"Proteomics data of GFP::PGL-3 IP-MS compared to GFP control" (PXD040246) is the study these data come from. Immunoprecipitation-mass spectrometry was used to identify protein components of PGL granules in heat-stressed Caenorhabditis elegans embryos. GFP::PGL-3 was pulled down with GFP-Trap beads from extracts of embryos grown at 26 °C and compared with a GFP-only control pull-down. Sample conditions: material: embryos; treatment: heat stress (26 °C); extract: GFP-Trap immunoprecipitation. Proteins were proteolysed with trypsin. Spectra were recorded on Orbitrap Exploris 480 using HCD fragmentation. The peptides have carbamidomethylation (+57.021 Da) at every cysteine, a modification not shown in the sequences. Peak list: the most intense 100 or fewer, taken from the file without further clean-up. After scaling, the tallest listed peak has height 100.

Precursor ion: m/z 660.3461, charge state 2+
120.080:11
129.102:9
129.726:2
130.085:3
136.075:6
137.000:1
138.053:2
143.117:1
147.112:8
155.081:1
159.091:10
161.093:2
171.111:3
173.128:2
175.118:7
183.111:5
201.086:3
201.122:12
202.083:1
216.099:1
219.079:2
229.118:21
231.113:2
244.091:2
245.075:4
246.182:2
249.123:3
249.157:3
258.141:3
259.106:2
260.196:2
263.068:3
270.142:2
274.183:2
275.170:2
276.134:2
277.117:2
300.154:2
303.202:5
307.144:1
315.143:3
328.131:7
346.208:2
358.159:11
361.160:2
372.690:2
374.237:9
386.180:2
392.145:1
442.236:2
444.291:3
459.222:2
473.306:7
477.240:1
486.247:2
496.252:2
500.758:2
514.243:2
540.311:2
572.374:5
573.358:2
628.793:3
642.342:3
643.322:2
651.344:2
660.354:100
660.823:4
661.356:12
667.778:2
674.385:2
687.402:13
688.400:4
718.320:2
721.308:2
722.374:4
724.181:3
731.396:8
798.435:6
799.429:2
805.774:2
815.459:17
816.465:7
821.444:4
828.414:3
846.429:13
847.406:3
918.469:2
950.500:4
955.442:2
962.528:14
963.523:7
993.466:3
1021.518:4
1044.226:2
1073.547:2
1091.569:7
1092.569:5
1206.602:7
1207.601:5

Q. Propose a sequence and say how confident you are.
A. LDEFQDVVAGVK, probability 99%

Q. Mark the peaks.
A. imm(F) = 120.08, y1-H2O = 129.10, y1-NH3 = 130.09, internal VA-CO = 143.12, y1 = 147.11, internal VA = 171.11, a2 = 201.12, internal QD-CO = 216.10, b2 = 229.12, internal QD = 244.09, internal DE = 245.08, y2 = 246.18, internal EF-CO = 249.12, internal EF-H2O = 259.11, internal FQ = 276.13, internal EF = 277.12, y3 = 303.20, b3 = 358.16, y4 = 374.24, internal DEF = 392.15, y5 = 473.31, y6 = 572.37, prec-H2O 2+ = 651.34, y7 = 687.40, y7 isotope = 688.40, y8-NH3 = 798.44, y8 = 815.46, y8 isotope = 816.47, y9 = 962.53, y9 isotope = 963.52, y10-H2O = 1073.55, y10 = 1091.57, y10 isotope = 1092.57, y11 = 1206.60, y11 isotope = 1207.60

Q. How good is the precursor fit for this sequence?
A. Calculated m/z 660.3457 implies an error of +0.6 ppm.

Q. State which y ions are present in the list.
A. y1, y2, y3, y4, y5, y6, y7, y8, y9, y10 and y11.

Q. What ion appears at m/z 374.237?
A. The peak at m/z 374.237 comes from y4, that is, the last 4 residues (AGVK), charge 1+.